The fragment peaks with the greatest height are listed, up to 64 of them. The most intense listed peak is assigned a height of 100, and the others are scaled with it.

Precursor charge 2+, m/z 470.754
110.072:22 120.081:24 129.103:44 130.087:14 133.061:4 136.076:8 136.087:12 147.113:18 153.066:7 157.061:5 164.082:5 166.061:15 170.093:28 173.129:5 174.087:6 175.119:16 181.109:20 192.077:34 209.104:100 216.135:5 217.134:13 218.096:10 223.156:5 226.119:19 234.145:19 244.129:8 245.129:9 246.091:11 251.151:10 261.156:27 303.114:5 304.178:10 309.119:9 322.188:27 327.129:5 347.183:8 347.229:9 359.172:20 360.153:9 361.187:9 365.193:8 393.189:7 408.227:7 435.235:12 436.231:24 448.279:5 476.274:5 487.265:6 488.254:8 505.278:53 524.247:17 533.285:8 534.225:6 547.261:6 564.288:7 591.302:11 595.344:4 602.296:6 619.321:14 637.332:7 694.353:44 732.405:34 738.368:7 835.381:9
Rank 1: AHLNPFNK
Conf.: 0.99
Other contenders: none
Modifications: none
Molecular formula: C43H65N13O11
Calculated monoisotopic mass: 939.4926 Da
Backbone bonds with an ion: 7 of 7
Protein match: Differentially expressed in FDCP 8 homolog (DEF8, Q6ZN54)
Measured neutral mass: 939.493 Da
Explained peaks: immonium H 110.072 | immonium F 120.081 | y1-H2O 129.103 | y1-NH3 130.087 | y1 147.113 | a2 181.109 | b2 209.104 | int PF-CO 217.134 | int HL-CO 223.156 | y2-NH3 244.129 | int PF 245.129 | int HL 251.151 | y2 261.156 | b3-H2O 304.178 | b3 322.188 | int NPF 359.172 | int HLN 365.193 | y3 408.227 | y7++ 435.235 | b4 436.231 | y4-H2O 487.265 | y4-NH3 488.254 | y4 505.278 | b5 533.285 | y5-NH3 602.296 | y5 619.321 | y6 732.405

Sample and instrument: This sample is of Homo sapiens origin. Fragmentation method: HCD.